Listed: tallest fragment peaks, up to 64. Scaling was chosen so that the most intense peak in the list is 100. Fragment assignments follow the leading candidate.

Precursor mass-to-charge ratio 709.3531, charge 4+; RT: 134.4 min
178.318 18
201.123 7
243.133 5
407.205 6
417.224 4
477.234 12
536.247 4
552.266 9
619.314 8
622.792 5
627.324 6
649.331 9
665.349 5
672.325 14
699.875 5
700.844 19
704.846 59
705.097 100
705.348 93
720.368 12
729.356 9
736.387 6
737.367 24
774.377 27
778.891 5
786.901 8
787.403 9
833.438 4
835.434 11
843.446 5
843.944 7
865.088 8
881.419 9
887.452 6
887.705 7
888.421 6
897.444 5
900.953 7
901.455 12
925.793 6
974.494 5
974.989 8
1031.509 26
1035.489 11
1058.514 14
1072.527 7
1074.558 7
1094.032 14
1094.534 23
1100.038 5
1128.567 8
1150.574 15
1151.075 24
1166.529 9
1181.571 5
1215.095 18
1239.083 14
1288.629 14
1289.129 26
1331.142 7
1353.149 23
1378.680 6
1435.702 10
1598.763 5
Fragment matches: y4 (552.266); y5 +I (665.349); y6 +A (736.387); y7 +P (833.438); y7++ (417.224); y10++ +YKE (627.324); y12++ +GY (737.367); y13++ +V (786.901); y14++ +L (843.446); z3 +FEK (407.205); z4 +E (536.247); z5 +I (649.331); z6 +A (720.368); z9 +KEP (1074.558); z10++ +Y (619.314); z11++ +Y (700.844); z12++ +G (729.356); z13++ +V (778.891); z14++ +L (835.434); z15++ +M (900.953); z16++ +F (974.494); z17++ +N (1031.509); z18++ +H (1100.038); z19++ +Y (1181.571); z20++ +D (1239.083); b2 +EL (243.133); c6 (774.377); c7 +N (888.421); c8 +F (1035.489); c9 +M (1166.529); c11 +LV (1378.680); c12 +G (1435.702); c13 +Y (1598.763); c14++ +Y (881.419); c17++ +KEP (1058.514); c18++ +A (1094.032); c19++ +I (1150.574); c20++ +E (1215.095); c21++ +F (1288.629); b10-H2O++ (622.792); b11-H2O++ (672.325); p-H2O++++ (704.846); p-NH3++++ (705.097); p-NH3++++ isotope (705.348); y13++ isotope (787.403); y14++ isotope (843.944); z15++ isotope (901.455); z16++ isotope (974.989); c18++ isotope (1094.534); c19++ isotope (1151.075); c21++ isotope (1289.129)
Putative IDs:
1. ELVDYHNFMLVGYYKEPAIEFEK | firm, 99%
Modified residues: none
Calculated mass: 2833.3673 Da
Precursor mass error: +5.6 ppm
Share of listed intensity explained: 87%
Bond coverage: 19 of 22
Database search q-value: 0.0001
Order not shown by the fragments: E1-L2, K15-E16, E22-K23

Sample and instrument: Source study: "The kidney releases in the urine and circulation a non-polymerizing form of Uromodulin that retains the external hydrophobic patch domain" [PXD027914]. Sample details: organism: Homo sapiens; method: Orbitrap Fusion Lumos, trypsin digest, EThcD. The protease here was trypsin. Precursors were fragmented using EThcD.